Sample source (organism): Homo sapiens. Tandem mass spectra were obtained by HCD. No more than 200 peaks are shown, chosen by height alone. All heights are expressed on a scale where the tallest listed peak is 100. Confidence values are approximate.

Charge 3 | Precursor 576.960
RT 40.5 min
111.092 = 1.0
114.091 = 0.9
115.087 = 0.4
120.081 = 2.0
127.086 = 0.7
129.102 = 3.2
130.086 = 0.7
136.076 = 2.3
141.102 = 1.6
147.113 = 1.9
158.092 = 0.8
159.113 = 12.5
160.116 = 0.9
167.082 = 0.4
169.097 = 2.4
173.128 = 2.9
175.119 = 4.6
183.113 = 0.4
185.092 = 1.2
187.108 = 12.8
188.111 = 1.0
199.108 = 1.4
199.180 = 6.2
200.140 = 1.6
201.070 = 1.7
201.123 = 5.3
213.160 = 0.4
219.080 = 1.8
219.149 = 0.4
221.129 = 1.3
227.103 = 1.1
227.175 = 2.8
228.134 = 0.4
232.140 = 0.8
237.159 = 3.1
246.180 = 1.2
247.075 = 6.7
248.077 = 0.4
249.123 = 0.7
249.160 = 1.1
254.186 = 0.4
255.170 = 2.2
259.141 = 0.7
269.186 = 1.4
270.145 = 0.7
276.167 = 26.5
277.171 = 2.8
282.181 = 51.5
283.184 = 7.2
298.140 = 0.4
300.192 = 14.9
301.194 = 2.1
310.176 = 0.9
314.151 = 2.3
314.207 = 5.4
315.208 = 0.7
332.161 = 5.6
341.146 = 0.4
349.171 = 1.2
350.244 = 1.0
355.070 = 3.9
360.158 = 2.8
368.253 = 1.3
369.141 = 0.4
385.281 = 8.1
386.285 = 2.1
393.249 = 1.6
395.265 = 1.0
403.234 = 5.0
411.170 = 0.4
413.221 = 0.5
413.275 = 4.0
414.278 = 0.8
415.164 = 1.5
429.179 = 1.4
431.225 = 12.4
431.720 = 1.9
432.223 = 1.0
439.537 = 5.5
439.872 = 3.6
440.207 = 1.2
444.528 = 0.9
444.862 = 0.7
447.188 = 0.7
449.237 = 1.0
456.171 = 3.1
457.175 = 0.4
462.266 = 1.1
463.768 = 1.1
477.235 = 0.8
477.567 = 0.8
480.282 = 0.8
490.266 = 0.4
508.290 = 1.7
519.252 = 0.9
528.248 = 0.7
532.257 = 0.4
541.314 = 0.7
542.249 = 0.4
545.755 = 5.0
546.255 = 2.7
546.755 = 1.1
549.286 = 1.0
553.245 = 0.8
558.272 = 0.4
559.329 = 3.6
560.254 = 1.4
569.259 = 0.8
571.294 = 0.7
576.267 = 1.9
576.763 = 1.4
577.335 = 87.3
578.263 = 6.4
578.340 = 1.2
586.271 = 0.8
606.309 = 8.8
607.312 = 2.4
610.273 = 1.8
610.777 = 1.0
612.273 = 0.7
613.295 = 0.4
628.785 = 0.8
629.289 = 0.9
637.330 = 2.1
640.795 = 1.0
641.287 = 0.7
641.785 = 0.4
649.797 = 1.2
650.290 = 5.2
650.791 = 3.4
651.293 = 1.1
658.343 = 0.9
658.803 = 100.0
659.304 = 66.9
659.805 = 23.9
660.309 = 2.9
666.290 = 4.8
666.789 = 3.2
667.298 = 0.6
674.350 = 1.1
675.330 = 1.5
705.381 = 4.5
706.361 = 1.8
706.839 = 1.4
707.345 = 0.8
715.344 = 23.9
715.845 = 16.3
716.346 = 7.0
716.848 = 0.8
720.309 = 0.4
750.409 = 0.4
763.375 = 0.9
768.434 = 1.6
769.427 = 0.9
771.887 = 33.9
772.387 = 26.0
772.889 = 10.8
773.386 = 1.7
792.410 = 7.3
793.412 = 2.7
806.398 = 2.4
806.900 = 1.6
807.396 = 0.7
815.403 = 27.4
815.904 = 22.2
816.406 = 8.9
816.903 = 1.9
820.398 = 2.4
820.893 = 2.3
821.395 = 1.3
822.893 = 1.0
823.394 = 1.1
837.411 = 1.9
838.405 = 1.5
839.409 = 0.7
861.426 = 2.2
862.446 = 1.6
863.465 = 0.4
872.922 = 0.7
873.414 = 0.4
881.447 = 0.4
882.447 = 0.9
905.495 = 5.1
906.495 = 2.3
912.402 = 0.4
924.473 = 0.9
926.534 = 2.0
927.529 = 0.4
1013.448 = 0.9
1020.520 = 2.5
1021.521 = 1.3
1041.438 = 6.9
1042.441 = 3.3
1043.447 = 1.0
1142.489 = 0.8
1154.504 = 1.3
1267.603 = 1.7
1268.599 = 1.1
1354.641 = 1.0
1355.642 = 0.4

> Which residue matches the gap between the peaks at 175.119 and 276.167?
Observed 101.048, residue mass 101.048, matched to threonine (T).

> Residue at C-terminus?
Arginine, R.

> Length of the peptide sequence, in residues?
Number of residues: 14.

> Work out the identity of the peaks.
* 658.80 = y10^2
* 659.30 = y10^2 iso1
* 282.18 = b3-H2O
* 771.89 = y12^2
* 815.40 = y13^2
* 276.17 = y2
* 772.39 = y12^2 iso1
* 659.81 = y10^2 iso2
* 715.34 = y11^2
* 815.90 = y13^2 iso1
* 715.85 = y11^2 iso1
* 300.19 = b3
* 187.11 = b2
* 159.11 = a2
* 772.89 = y12^2 iso2
* 816.41 = y13^2 iso2
* 385.28 = a4
* 283.18 = b3-H2O iso1
* 716.35 = y11^2 iso2
* 199.18 = internal LL-CO
* 314.21 = internal SLL
* 201.12 = internal SL
* 650.29 = y10-NH3^2
* 545.76 = y8^2
* 175.12 = y1
* 413.28 = b4
* 650.79 = y10-NH3^2 iso1
* 456.17 = internal PEND
* 660.31 = y10^2 iso3
* 173.13 = internal SL-CO
* 227.18 = internal LL
* 277.17 = y2 iso1
* 546.26 = y8^2 iso1
* 806.40 = y13-H2O^2
* 169.10 = b2-H2O
* 861.43 = y6
* 301.19 = b3 iso1
* 386.29 = a4 iso1
* 816.90 = y13^2 iso3
* 610.27 = y9^2
* 773.39 = y12^2 iso3
* 806.90 = y13-H2O^2 iso1
* 199.11 = internal PE-CO
* 649.80 = y10-H2O^2
* 227.10 = internal PE
* 546.76 = y8^2 iso2
* 651.29 = y10-NH3^2 iso2
* 188.11 = b2 iso1
* 395.27 = b4-H2O
* 610.78 = y9^2 iso1
* 763.38 = y12-NH3^2
* 519.25 = y4
* 160.12 = a2 iso1
* 586.27 = internal RWNE
* 414.28 = b4 iso1
* 716.85 = y11^2 iso3
* 477.24 = y11^3
* 477.57 = y11^3 iso1
* 158.09 = y1-NH3
* 612.27 = internal PENDR
* 259.14 = y2-NH3
* 807.40 = y13-H2O^2 iso2
* 315.21 = internal SLL iso1
* 183.11 = internal SL-H2O
* 341.15 = internal PEN
* 457.18 = internal PEND iso1

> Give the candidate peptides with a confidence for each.
  VSLLPENDRWNETR, 99%